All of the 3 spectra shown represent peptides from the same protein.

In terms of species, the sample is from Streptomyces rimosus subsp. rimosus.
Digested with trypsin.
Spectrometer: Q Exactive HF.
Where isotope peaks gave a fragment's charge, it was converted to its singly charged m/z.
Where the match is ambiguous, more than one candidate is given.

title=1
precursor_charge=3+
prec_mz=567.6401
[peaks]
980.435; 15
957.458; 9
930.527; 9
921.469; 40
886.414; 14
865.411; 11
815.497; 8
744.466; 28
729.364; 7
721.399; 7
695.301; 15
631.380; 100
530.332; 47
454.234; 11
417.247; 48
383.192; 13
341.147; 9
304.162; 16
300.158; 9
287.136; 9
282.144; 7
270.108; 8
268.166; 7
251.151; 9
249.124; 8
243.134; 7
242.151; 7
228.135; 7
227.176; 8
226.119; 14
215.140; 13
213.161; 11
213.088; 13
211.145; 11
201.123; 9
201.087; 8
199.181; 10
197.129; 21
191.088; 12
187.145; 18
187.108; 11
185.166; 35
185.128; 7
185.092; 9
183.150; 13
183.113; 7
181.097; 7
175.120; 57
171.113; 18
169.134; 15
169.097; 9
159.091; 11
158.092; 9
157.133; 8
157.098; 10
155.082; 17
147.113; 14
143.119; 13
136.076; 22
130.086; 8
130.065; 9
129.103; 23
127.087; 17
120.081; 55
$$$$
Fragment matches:
175.120  y1 +R
304.162  y2 +E
417.247  y3 +I
530.332  y4 +L
631.380  y5 +T
744.466  y6 +L
815.497  y7 +A
930.527  y8 +D
171.113  b2 +LG
268.166  b3 +P
886.414  b9
957.458  b10 +A
158.092  y1-NH3
287.136  y2-NH3
143.119  a2
282.144  internal PTT-H2O
300.158  internal PTT
Candidate: LGPTTTAEDALTLIER (confidence 0.99)

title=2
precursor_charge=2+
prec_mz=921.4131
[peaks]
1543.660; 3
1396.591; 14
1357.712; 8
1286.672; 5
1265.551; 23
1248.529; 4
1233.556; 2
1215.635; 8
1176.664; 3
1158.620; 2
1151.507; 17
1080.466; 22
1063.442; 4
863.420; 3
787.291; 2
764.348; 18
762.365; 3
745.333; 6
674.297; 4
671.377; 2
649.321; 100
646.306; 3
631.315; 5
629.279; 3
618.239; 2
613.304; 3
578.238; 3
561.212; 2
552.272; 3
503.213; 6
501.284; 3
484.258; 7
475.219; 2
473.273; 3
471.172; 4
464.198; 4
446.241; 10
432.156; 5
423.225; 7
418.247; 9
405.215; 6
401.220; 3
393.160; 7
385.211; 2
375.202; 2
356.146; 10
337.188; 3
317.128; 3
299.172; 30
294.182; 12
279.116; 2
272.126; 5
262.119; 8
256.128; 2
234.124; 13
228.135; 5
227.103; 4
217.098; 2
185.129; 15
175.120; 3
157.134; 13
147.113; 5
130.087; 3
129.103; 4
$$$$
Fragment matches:
147.113  y1 +K
294.182  y2 +F
423.225  y3 +E
552.272  y4 +E
649.321  y5 +P
764.348  y6 +D
863.420  y7 +V
1080.466  y9 +C[+57.0215]G
1151.507  y10 +A
1265.551  y11 +N
1396.591  y12 +M
1543.660  y13 +F
185.129  b2 +AL
299.172  b3 +N
446.241  b4 +F
762.365  b7 +MNA
129.103  y1-H2O
130.087  y1-NH3
405.215  y3-H2O
631.315  y5-H2O
1063.442  y9-NH3
1248.529  y11-NH3
674.297  b6-NH3
745.333  b7-NH3
157.134  a2
418.247  a4
227.103  internal PE
228.135  internal LN
234.124  internal NF-CO
262.119  internal NF
272.126  internal GVD
279.116  internal FM
317.128  internal MNA
356.146  internal PEE
375.202  internal LNF
393.160  internal NFM
432.156  internal C[+57.0215]GVD
464.198  internal FMNA
471.172  internal DPEE
503.213  internal PEEF
Candidate: ALNFMNAC[+57.0215]GVDPEEFK (confidence 0.99)

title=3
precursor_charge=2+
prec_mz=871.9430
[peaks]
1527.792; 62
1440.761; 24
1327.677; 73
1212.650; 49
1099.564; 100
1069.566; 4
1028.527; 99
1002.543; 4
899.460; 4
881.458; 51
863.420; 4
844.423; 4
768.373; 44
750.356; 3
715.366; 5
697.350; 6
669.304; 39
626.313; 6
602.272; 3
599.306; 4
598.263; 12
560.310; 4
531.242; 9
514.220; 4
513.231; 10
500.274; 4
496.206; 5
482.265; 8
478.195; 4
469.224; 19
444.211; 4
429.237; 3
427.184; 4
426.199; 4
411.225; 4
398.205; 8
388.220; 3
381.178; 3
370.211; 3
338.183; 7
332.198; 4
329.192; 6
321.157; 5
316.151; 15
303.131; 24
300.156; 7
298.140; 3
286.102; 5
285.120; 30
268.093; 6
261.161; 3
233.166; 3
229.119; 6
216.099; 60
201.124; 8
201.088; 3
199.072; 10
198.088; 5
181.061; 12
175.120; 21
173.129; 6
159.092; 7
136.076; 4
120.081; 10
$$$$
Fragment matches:
175.120  y1 +R
338.183  y2 +Y
469.224  y3 +M
598.263  y4 +E
669.304  y5 +A
768.373  y6 +V
881.458  y7 +L
1028.527  y8 +F
1099.564  y9 +A
1212.650  y10 +L
1327.677  y11 +D
1440.761  y12 +L
1527.792  y13 +S
216.099  b2 +SQ
303.131  b3 +S
531.242  b5 +LD
715.366  b7 +LA
321.157  y2-NH3
750.356  y6-H2O
198.088  b2-H2O
199.072  b2-NH3
285.120  b3-H2O
286.102  b3-NH3
398.205  b4-H2O
513.231  b5-H2O
514.220  b5-NH3
626.313  b6-H2O
697.350  b7-H2O
844.423  b8-H2O
173.129  internal SL-CO
201.088  internal AE
201.124  internal SL
229.119  internal LD
233.166  internal FL-CO
261.161  internal FL
298.140  internal SLD-H2O
300.156  internal DLA
316.151  internal SLD
332.198  internal LAF
429.237  internal SLDL
444.211  internal QSLD
120.081  immonium F
136.076  immonium Y
Candidate: SQSLDLAFLVAEMYR (confidence 0.99)

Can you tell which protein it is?
Phospho-2-dehydro-3-deoxyheptonate aldolase (aroH2, A0ABY3Z8L0).

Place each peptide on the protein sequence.
ALNFMNACGVDPEEFK (213-228), LGPTTTAEDALTLIER (293-308), SQSLDLAFLVAEMYR (433-447).

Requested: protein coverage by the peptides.
Residue count: 47 covered of 449 total (10%).